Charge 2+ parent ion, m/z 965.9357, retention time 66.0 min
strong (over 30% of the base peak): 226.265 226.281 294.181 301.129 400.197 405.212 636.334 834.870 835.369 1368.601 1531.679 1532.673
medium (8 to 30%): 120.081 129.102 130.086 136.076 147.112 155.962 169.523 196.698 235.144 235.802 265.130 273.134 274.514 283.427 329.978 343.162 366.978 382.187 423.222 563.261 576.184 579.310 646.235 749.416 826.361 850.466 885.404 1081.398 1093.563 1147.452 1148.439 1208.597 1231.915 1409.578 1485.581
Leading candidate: YVHYC[Carbamidomethyl]DNETIGGVEFK, very high
Modified residues: carbamidomethylation on C5; Monoisotopic mass: 1929.8567 Da; Backbone bonds with an ion: 12 of 15; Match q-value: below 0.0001; From protein: Phosphoserine aminotransferase (CHLRE_07g331550v5, A8IH03); Observed mass: 1929.857 Da; Order not fixed by the main ion series: Y1-V2, C5-D6, N7-E8
Identified fragments: {"y1+": 147.112, "y2+": 294.181, "y3+": 423.222, "y5+": 579.310, "y6+": 636.334, "y7+": 749.416, "y8+": 850.466, "y10+": 1093.563, "y12+": 1368.601, "y13+": 1531.679, "y14++": 834.870, "b3+": 400.197, "b4+": 563.261, "b8+": 1081.398, "b12+": 1409.578, "y1-H2O+": 129.102, "y1-NH3+": 130.086, "y3-H2O+": 405.212, "y14-NH3++": 826.361, "b3-H2O+": 382.187, "a2+": 235.144, "internal-HY-CO": 273.134, "internal-HY": 301.129, "internal-GGVE": 343.162, "internal-HYC[Carbamidomethyl]D": 576.184, "immonium F": 120.081, "immonium Y": 136.076, "y14++ iso1": 835.369, "y13+ iso1": 1532.673}

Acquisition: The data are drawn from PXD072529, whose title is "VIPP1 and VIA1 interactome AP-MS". Species listed for the study: Synechocystis sp. PCC 6803 and Chlamydomonas reinhardtii. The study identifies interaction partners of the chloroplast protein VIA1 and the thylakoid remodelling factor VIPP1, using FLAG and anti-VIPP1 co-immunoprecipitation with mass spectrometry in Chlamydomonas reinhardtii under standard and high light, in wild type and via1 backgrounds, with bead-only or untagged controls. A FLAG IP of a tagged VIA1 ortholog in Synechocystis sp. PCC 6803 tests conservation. Sample conditions: extract: co-immunoprecipitation eluate, in-gel trypsin digest. Digestion protease: trypsin. The data were collected using HCD fragmentation.